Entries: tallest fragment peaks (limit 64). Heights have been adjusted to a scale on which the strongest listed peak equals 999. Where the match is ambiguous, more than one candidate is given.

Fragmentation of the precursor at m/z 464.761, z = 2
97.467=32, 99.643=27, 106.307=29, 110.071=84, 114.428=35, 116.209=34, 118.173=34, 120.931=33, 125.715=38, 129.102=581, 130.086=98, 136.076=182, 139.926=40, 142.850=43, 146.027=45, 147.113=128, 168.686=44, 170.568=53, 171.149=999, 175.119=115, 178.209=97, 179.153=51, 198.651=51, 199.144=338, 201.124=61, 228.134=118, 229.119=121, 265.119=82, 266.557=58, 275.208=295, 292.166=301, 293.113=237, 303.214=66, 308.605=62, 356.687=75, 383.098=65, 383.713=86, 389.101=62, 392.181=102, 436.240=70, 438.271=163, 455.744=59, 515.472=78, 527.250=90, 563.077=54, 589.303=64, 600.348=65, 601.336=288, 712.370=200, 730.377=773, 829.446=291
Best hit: VVEYYKK
Match confidence: 99%
Modified residues: none
Backbone bonds with an ion: 6 of 6
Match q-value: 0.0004
Protein's organism: Flavobacterium johnsoniae
Stretches of unproven order: none
Labelled peaks:
97.467=32 <none>, 99.643=27 <none>, 106.307=29 <none>, 110.071=84 <none>, 114.428=35 <none>, 116.209=34 <none>, 118.173=34 <none>, 120.931=33 <none>, 125.715=38 <none>, 129.102=581 <y1-H2O>, 130.086=98 <y1-NH3>, 136.076=182 <Y immonium>, 139.926=40 <none>, 142.850=43 <none>, 146.027=45 <none>, 147.113=128 <y1>, 168.686=44 <none>, 170.568=53 <none>, 171.149=999 <a2>, 175.119=115 <none>, 178.209=97 <none>, 179.153=51 <none>, 198.651=51 <none>, 199.144=338 <b2>, 201.124=61 <int. VE-CO>, 228.134=118 <none>, 229.119=121 <int. VE>, 265.119=82 <int. EY-CO>, 266.557=58 <none>, 275.208=295 <y2>, 292.166=301 <int. YK>, 293.113=237 <int. EY>, 303.214=66 <none>, 308.605=62 <none>, 356.687=75 <y5-H2O++>, 383.098=65 <none>, 383.713=86 <none>, 389.101=62 <none>, 392.181=102 <int. VEY>, 436.240=70 <none>, 438.271=163 <y3>, 455.744=59 <none>, 515.472=78 <none>, 527.250=90 <none>, 563.077=54 <none>, 589.303=64 <none>, 600.348=65 <none>, 601.336=288 <y4>, 712.370=200 <y5-H2O>, 730.377=773 <y5>, 829.446=291 <y6>

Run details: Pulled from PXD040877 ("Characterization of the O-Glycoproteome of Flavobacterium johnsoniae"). Species sampled: Flavobacterium johnsoniae UW101. The sample: strain: UW101; extract: SDS-PAGE gel bands, trypsin digest. Cleaved with trypsin. The data come from Orbitrap Fusion Lumos.